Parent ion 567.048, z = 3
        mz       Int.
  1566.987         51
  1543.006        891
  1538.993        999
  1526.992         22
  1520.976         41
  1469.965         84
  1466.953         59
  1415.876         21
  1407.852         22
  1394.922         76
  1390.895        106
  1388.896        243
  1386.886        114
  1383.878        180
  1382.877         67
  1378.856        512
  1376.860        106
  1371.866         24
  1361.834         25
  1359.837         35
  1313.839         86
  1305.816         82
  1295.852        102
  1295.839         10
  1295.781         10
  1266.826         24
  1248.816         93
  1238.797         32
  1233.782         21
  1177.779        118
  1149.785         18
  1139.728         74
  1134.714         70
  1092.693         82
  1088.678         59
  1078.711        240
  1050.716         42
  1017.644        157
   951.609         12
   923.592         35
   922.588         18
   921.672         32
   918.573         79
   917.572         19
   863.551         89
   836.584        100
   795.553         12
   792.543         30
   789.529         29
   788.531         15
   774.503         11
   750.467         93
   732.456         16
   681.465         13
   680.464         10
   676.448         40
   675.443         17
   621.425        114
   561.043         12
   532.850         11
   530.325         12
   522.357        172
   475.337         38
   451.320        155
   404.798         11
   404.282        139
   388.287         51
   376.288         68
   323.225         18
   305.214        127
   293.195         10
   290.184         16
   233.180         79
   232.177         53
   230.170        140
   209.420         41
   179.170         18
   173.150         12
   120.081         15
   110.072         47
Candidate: (+304.21)-VK(+304.21)LEVAK(+304.21) 99%
Modifications: a TMTpro tag on the N-terminus, a TMTpro tag on K2 and a TMTpro tag on K7
Matched intensity: 25%
Protein: Mitochondrial proton/calcium exchanger protein-like (LOC103055850, A0A9F5MYE3)
Position in protein: 241-247
Taxon: Python bivittatus
Precursor neutral mass: 1698.122 Da
Order not shown by the fragments: none
Explained peaks:
- y(1), 451.320
- y(2), 522.357
- y(3), 621.425
- y(4), 750.467
- y(5), 863.551
- y(6), 1295.852
- b(1), 404.282
- b(2), 836.584
- b(3)^2, 475.337
- b(4), 1078.711
- b(5), 1177.779
- b(6), 1248.816
- y(4)-H2O, 732.456
- a(1), 376.288
- a(3), 921.672
- a(4), 1050.716
- a(5), 1149.785
- parent-H2O^3, 561.043
- int. K(+304.21)LEV, 774.503
- cleaved tag, 305.214

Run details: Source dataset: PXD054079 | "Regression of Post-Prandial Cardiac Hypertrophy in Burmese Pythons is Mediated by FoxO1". The sample originates from Python bivittatus. Cleaved with trypsin. Run on Q Exactive HF-X. Fragment m/z values are singly charged equivalents where a charge could be assigned, and as recorded otherwise.